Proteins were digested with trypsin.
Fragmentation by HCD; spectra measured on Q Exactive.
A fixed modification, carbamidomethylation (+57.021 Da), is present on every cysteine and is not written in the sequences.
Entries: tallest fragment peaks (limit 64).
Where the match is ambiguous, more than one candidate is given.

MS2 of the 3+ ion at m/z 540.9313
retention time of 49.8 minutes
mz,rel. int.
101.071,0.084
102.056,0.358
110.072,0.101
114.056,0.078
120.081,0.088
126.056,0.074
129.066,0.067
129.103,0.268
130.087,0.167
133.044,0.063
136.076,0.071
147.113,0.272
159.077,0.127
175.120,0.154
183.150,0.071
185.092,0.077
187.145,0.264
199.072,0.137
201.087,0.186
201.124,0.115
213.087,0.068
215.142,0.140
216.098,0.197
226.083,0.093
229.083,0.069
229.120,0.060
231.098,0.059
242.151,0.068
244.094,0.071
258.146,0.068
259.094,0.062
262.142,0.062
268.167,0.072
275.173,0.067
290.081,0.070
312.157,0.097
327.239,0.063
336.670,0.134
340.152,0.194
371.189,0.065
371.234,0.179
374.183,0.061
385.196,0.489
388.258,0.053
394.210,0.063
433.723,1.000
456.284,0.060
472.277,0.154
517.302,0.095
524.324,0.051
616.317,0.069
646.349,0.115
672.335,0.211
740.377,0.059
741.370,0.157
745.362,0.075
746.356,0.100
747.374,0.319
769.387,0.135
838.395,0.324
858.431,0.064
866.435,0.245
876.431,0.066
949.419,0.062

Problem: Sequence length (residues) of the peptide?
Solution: 13 residues.

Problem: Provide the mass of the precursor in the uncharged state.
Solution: Neutral mass = 3 × (m/z − 1.00728) = 1619.772 Da.

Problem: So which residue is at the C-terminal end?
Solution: K, lysine.

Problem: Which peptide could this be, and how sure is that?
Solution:
1. KVVECEETEELQK: 0.99

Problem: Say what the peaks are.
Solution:
ion	m/z
immonium Q	101.071
immonium E	102.056
y1-18	129.103
y1-17	130.087
immonium C(cam)	133.044
y1	147.113
y2-17	258.146
y2	275.173
b3	327.239
y3-17	371.234
y3	388.258
b4	456.284
y4	517.302
b5	616.317
y5	646.349
b6	745.362
y7-18	858.431
y7	876.431

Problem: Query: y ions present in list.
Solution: y1, y2, y3, y4, y5 and y7.

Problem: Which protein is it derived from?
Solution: HEAT repeat-containing protein 1 (HEATR1, A0A8V0Y8Z0, Gallus gallus), residues 1624 to 1636.